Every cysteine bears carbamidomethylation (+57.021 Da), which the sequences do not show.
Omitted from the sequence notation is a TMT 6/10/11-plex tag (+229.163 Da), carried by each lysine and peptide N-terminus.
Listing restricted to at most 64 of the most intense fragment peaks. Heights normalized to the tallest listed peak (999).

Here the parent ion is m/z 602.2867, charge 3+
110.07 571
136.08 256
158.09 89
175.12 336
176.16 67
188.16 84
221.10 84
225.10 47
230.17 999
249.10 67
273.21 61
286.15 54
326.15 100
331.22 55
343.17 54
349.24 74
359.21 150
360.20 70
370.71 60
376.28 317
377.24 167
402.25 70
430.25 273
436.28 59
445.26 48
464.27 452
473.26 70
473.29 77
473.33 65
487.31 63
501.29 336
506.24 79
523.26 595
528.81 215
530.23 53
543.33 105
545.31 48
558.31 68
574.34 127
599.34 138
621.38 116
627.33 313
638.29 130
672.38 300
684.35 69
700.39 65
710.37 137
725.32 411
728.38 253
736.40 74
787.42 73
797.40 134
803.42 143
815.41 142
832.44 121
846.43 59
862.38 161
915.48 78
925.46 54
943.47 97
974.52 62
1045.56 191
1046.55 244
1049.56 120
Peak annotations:
y1 +R 175.12
y3 +GQ 360.20
y4 +Y 523.26
y5 +D 638.29
y6 +S 725.32
y7 +H 862.38
b1 +F 377.24
b2 +S 464.27
b3 +Y 627.33
b4 +T 728.38
b5 +S 815.41
b6 +Q 943.47
y1-NH3 158.09
y2-NH3 286.15
y3-NH3 343.17
y4-NH3 506.24
y9-H2O²⁺ 530.23
b4-H2O 710.37
b5-H2O 797.40
b6-H2O 925.46
a1 349.24
a2 436.28
a3 599.34
a4 700.39
a5 787.42
a6 915.48
HS internal 225.10
imm. H 110.07
imm. Y 136.08
cleaved tag 230.17
Interpretation: FSYTSQHSDYGQR [secure]
Modified residues: only the fixed ones | Formula: C76[13C]4H114N21[15N]O26 | Calculated mass: 1803.8379 Da | Precursor error: +0.2 ppm | Intensity explained: 60% | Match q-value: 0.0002 | Observed mass: 1803.838 Da | Order not fixed by the main ion series: G11-Q12

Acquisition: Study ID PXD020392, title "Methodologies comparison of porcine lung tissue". Sample species: Sus scrofa domesticus. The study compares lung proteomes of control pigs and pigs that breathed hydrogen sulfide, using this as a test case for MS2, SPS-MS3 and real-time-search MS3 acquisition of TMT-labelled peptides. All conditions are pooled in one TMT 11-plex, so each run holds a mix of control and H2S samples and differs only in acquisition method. The sample: material: lung tissue; tmt mix: control and hydrogen sulfide inhalation lung samples; fraction: fraction 4. Digestion: trypsin. Mass spectrometer Orbitrap Fusion Lumos, fragmentation HCD.